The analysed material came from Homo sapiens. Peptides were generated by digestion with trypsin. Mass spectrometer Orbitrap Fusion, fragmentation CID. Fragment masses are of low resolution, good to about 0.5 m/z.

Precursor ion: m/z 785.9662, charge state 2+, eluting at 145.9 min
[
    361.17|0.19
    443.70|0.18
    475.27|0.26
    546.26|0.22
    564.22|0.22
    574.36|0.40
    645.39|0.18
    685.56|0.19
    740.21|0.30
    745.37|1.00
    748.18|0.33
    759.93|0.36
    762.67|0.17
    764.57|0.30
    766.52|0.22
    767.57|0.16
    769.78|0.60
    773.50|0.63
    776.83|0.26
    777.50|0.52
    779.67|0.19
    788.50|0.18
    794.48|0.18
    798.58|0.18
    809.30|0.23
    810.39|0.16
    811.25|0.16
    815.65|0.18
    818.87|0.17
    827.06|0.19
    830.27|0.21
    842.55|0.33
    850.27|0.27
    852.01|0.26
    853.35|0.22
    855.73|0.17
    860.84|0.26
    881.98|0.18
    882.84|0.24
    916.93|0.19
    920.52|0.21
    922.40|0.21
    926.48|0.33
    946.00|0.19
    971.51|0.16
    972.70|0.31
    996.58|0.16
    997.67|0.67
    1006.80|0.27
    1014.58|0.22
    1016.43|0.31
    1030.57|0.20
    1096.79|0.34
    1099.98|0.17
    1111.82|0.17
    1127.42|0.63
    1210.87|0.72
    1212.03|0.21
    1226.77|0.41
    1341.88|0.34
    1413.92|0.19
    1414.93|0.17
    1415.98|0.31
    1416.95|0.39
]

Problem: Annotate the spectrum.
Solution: 685.56 = y6, 798.58 = y7 +L, 926.48 = y8 +Q, 997.67 = y9 +A, 1096.79 = y10 +V, 1210.87 = y11 +N, 361.17 = b1 +[+229.1629]-M, 475.27 = b2 +N, 574.36 = b3 +V, 645.39 = b4 +A, 773.50 = b5 +Q, 1014.58 = b7 +LQ, 1226.77 = b9 +LV, 996.58 = b7-H2O, 1212.03 = y11 iso1

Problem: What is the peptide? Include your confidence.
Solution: [+229.1629]-MNVAQLQLVLGR (99%)

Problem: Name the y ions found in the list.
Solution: y6, y7, y8, y9, y10 and y11.

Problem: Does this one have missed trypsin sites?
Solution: No missed sites.